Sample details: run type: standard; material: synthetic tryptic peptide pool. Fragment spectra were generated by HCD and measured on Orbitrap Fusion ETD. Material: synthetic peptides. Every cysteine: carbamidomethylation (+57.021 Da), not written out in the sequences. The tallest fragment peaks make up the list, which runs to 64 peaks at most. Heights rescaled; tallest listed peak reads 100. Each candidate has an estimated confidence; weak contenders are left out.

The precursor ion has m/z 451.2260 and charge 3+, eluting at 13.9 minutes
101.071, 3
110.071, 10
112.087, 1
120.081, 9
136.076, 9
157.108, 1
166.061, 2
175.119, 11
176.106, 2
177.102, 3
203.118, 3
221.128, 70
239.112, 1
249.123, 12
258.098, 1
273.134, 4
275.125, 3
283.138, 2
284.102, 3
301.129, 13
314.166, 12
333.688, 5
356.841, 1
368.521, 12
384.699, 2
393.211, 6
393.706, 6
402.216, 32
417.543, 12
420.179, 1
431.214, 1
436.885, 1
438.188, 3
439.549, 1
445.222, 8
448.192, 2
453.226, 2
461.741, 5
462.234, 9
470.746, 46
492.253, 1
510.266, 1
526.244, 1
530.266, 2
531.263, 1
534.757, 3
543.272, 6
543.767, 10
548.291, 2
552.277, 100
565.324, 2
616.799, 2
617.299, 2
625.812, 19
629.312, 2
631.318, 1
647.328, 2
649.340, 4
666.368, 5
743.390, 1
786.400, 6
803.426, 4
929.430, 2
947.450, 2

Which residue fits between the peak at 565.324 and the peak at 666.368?
Gap of 101.044 observed, consistent with residue mass 101.048 for threonine (T).

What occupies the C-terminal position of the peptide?
Arginine, symbol R.

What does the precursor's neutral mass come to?
The calculation (m/z − 1.00728) × 3 returns 1350.656 Da.

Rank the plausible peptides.
TFYHHTSFRR
Probability correct: 99%

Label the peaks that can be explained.
immonium H 110.071; immonium R-NH3 112.087; immonium F 120.081; immonium Y 136.076; y1-H2O 157.108; y1 175.119; a2 221.128; internal-HT 239.112; b2 249.123; internal-YH-CO 273.134; b4++ 275.125; internal-YH 301.129; y7+++ 314.166; y5++ 333.688; y8+++ 368.521; y6-H2O++ 393.211; y6-NH3++ 393.706; y6++ 402.216; y9+++ 417.543; internal-YHH 438.188; precursor-H2O+++ 445.222; internal-FYH 448.192; y7-H2O++ 461.741; y7-NH3++ 462.234; y7++ 470.746; internal-TSFR 492.253; y8-H2O++ 543.272; y8-NH3++ 543.767; y4-NH3 548.291; y8++ 552.277; y4 565.324; y9-NH3++ 617.299; y9++ 625.812; y5-NH3 649.340; y5 666.368; y6-NH3 786.400; y6 803.426